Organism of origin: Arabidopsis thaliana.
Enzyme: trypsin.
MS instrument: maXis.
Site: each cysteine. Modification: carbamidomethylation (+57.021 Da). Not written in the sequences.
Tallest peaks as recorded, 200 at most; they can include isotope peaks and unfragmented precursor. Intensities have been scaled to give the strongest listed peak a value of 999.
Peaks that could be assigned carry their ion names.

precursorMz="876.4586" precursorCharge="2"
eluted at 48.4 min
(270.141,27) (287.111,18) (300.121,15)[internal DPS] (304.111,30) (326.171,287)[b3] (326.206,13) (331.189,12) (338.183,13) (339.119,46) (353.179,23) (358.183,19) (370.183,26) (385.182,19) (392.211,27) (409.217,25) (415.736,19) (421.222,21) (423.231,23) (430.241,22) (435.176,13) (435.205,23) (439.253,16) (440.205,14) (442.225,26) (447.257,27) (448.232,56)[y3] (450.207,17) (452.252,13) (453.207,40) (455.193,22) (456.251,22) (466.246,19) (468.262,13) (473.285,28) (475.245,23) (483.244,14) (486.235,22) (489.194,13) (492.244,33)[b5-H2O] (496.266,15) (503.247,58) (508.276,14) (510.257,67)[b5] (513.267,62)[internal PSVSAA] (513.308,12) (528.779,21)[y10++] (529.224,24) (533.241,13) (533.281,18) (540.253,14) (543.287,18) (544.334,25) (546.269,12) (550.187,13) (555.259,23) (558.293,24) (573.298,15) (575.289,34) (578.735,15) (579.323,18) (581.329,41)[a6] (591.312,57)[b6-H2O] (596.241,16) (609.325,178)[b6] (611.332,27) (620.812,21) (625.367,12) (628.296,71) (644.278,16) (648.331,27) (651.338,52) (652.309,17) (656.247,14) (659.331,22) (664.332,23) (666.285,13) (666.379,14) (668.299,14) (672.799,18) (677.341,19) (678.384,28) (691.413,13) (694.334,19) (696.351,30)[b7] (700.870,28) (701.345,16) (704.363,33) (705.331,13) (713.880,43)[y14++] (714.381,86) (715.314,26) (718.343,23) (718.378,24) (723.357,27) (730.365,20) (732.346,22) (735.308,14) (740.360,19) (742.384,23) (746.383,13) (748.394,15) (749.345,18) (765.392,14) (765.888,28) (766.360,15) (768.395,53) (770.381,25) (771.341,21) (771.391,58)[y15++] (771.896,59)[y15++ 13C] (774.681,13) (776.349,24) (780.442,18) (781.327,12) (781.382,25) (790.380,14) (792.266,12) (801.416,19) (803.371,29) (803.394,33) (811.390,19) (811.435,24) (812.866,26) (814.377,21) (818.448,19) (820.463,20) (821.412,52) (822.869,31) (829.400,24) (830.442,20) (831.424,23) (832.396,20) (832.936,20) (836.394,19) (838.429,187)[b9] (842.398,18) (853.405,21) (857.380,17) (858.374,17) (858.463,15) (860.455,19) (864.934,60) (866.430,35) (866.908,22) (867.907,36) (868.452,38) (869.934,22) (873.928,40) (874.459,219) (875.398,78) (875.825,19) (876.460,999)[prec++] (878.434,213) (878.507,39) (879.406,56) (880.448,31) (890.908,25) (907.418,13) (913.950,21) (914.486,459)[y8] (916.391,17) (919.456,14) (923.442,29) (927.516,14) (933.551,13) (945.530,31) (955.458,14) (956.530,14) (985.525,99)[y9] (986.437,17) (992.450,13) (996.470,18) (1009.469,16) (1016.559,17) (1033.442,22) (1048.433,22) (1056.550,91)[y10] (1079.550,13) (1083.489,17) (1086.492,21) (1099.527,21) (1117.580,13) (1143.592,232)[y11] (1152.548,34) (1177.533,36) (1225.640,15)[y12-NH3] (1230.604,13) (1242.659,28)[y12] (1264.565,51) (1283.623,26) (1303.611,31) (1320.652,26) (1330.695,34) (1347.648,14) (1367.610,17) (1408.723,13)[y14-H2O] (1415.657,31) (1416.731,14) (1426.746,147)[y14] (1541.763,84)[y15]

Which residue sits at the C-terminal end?
That is arginine (R).

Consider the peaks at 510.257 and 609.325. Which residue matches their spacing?
The match is valine (V): gap 99.068, residue mass 99.068.

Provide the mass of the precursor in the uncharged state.
The m/z less the proton mass (1.00728), all multiplied by 2, is 1750.903 Da.

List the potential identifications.
- PIDPSVSAAPGLAQLCR (prob. 0.99)

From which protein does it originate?
Ribonuclease TUDOR 1 (TSN1, Q8VZG7), residues 839 to 855 (not unique: other genes encoding it, 2).